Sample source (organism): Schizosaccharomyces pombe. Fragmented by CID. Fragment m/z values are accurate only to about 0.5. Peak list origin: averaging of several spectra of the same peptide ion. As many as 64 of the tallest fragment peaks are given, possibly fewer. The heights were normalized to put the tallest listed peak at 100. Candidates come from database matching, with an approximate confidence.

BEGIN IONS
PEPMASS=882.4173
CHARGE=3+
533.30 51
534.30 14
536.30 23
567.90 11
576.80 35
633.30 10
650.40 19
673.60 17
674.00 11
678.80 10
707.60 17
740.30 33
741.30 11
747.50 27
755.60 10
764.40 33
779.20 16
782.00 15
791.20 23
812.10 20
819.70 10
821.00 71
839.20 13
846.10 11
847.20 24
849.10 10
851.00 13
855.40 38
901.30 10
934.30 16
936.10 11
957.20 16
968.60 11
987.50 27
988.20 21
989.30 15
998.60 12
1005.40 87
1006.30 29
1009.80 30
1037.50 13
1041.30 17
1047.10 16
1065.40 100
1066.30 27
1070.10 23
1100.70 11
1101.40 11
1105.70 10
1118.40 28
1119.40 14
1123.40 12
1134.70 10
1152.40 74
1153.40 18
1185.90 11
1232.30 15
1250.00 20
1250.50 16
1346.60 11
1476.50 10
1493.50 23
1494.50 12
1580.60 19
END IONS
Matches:
- QFC[Carbamidomethyl]DVELILNGGFSPLDGFM[Oxidation]NQK [99%]
Chemical formula: C117H177N29O37S2
Calculated monoisotopic mass: 2644.2302 Da
From protein: Sulfate adenylyltransferase (sua1, P78937)
Position in protein: 36-58
Taxon: Schizosaccharomyces pombe
Residues the ladder does not order: Q1-C3, D4-V5, G18-F19, M20-K23
Matched peaks: y9 at 1065.40, b8 at 1005.40, y10 at 1152.40, y15++ at 821.00, y9++ at 533.30, y7 at 855.40, y10++ at 576.80, y6 at 740.30, y14++ at 764.40, b8 M+1 at 1006.30, b9 at 1118.40, b13++ at 747.50, y9 M+1 at 1066.30, b13 at 1493.50, y4 at 536.30, b22++ or y22-H2O++ at 1250.00, b14 at 1580.60, y11++ at 650.40, y10 M+1 at 1153.40, y13++ at 707.60, b12++ at 673.60, b6 at 779.20, y17++ at 934.30, b14-H2O++ at 782.00, b9 M+1 at 1119.40, b15++ at 839.20, y18++ at 998.60, b13 M+1 at 1494.50, b9-NH3 at 1101.40, b21++ or y21++ at 1185.90, y6 M+1 at 741.30, b12 at 1346.60, y12++ at 678.80, y20++ at 1105.70